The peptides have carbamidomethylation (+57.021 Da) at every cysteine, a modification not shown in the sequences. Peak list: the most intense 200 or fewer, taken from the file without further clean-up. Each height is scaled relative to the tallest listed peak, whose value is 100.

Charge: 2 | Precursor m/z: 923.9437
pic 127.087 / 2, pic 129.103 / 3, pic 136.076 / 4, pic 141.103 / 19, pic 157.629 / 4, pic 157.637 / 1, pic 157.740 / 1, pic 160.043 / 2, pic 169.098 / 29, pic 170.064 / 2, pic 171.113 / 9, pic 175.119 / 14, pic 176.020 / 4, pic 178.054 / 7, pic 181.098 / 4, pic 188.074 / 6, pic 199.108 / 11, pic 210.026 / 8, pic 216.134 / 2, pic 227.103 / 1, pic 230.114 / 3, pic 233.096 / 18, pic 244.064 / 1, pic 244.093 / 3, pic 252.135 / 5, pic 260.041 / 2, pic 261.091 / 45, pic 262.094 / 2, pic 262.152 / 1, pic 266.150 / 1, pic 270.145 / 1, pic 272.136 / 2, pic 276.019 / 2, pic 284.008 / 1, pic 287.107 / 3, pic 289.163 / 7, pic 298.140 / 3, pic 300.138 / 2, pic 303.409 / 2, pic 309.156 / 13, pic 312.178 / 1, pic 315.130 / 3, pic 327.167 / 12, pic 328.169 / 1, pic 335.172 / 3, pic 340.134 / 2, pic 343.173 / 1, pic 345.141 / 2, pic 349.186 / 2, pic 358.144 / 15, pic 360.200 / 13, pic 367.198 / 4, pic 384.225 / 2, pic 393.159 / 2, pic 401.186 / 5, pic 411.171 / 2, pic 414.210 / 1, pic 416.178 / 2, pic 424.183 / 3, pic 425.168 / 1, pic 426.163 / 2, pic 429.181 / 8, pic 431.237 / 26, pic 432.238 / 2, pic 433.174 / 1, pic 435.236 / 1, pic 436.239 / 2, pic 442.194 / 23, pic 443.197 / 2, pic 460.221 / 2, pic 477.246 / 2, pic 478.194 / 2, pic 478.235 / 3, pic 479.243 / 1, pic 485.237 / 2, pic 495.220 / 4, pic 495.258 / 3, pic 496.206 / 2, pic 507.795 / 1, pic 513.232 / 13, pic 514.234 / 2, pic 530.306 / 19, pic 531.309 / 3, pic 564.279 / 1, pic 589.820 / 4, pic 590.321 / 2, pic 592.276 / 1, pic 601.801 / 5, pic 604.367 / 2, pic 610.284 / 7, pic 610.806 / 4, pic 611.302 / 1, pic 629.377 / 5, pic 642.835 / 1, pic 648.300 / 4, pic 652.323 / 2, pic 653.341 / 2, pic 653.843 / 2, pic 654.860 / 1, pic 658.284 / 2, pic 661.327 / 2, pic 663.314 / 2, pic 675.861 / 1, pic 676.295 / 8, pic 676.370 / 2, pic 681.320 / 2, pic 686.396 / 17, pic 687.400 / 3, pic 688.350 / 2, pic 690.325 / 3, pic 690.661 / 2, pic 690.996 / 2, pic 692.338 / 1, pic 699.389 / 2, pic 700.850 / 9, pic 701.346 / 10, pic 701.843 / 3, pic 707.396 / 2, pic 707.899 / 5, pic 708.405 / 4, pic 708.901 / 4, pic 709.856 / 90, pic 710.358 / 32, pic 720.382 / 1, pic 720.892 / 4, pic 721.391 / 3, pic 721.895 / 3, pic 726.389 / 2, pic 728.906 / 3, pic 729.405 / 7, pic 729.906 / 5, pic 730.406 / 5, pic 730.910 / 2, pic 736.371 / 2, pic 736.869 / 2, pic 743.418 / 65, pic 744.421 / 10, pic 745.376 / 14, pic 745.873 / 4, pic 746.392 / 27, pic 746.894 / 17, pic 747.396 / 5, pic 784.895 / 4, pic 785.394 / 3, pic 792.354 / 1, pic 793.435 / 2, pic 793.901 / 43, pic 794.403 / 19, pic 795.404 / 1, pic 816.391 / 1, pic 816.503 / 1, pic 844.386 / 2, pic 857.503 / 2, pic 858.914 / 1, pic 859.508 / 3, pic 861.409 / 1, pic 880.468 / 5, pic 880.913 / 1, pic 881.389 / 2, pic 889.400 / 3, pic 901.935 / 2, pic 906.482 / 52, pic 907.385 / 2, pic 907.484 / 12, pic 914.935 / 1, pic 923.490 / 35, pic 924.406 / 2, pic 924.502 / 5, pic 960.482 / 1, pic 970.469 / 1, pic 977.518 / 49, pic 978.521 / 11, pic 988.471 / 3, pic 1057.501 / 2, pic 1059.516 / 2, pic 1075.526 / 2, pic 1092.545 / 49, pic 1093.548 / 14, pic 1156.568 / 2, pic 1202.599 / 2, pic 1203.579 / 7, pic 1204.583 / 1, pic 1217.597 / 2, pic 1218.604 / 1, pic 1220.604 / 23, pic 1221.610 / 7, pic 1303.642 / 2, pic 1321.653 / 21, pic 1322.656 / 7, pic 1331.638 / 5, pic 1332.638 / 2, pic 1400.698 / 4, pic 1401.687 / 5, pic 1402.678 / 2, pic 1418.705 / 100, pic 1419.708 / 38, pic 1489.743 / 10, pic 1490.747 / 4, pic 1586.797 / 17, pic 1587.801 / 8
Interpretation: MEPAPTQDAYGGVVAANR
P(correct): 99%
Modified residues: none
Theoretical neutral mass: 1845.8679 Da
Error: +2.7 ppm
Organism: Candidatus Nitrospira
Neutral mass: 1845.873 Da
Peak annotations: 136.076 -> imm Y; 141.103 -> internal PA-CO; 169.098 -> internal PA; 171.113 -> internal VA; 175.119 -> y1+; 181.098 -> internal PT-H2O; 199.108 -> internal PT; 227.103 -> internal EP; 230.114 -> internal TQ; 233.096 -> a2+; 244.093 -> internal QD; 252.135 -> internal APT-H2O; 261.091 -> b2+; 262.094 -> b2+ 13C; 266.150 -> internal PAP; 270.145 -> internal APT; 272.136 -> y2-NH3+; 289.163 -> y2+; 298.140 -> internal EPA; 309.156 -> internal PTQ-H2O; 315.130 -> internal QDA; 327.167 -> internal PTQ; 328.169 -> internal PTQ 13C; 340.134 -> b3-H2O+; 343.173 -> y3-NH3+; 345.141 -> internal TQD; 358.144 -> b3+; 360.200 -> y3+; 367.198 -> internal PAPT; 401.186 -> a4+; 411.171 -> b4-H2O+; 414.210 -> y4-NH3+; 416.178 -> internal TQDA; 429.181 -> b4+; 431.237 -> y4+; 432.238 -> y4+ 13C; 442.194 -> internal PTQD; 443.197 -> internal PTQD 13C; 478.194 -> internal QDAY; 495.258 -> internal PAPTQ; 513.232 -> internal PTQDA; 514.234 -> internal PTQDA 13C; 530.306 -> y5+; 531.309 -> y5+ 13C; 601.801 -> y12-H2O++; 610.284 -> internal PAPTQD; 610.806 -> y12++; 611.302 -> y12++ 13C; 629.377 -> y6+; 652.323 -> y13-H2O++; 661.327 -> y13++; 676.295 -> internal PTQDAY; 686.396 -> y7+; 687.400 -> y7+ 13C; 700.850 -> y14-H2O++; 701.346 -> y14-NH3++; 701.843 -> y14-NH3++ 13C; 709.856 -> y14++; 710.358 -> y14++ 13C; 726.389 -> y8-NH3+; 736.371 -> y15-H2O++; 736.869 -> y15-H2O++ 13C; 743.418 -> y8+; 744.421 -> y8+ 13C; 745.376 -> y15++; 745.873 -> y15++ 13C; 784.895 -> y16-H2O++; 785.394 -> y16-H2O++ 13C; 793.901 -> y16++; 794.403 -> y16++ 13C; 906.482 -> y9+; 907.484 -> y9+ 13C; 914.935 -> precursor-H2O++; 977.518 -> y10+; 978.521 -> y10+ 13C; 1075.526 -> y11-NH3+; 1092.545 -> y11+; 1093.548 -> y11+ 13C; 1202.599 -> y12-H2O+; 1203.579 -> y12-NH3+; 1204.583 -> y12-NH3+ 13C; 1220.604 -> y12+; 1221.610 -> y12+ 13C; 1303.642 -> y13-H2O+; 1321.653 -> y13+; 1322.656 -> y13+ 13C; 1400.698 -> y14-H2O+; 1401.687 -> y14-NH3+; 1402.678 -> y14-NH3+ 13C; 1418.705 -> y14+; 1419.708 -> y14+ 13C; 1489.743 -> y15+; 1490.747 -> y15+ 13C; 1586.797 -> y16+; 1587.801 -> y16+ 13C

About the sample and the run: The sample originates from Candidatus Nitrospira inopinata. Digestion: trypsin. The peptide ions were fragmented by HCD; the mass spectrometer was Q Exactive HF.